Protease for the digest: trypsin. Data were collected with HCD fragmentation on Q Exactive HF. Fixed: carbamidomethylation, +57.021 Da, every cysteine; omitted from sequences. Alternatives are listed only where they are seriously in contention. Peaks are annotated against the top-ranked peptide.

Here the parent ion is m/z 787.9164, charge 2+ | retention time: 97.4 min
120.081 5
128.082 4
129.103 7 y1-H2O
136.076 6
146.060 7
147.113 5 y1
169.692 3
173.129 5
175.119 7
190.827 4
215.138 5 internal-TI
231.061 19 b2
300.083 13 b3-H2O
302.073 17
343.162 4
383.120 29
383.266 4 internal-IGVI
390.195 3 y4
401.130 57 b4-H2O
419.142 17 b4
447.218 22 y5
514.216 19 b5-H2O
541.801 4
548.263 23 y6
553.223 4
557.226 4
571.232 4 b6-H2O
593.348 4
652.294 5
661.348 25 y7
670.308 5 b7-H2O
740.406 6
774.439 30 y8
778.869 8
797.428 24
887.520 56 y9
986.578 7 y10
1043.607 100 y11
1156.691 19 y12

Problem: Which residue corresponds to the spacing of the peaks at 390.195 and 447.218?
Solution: A gap of 57.023 fits glycine (G), residue mass 57.021.

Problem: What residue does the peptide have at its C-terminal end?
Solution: It is lysine (K).

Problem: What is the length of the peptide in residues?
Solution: The peptide has 16 residues.

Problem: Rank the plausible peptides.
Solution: DDSTIGVIILTGAGDK (confidence 0.99)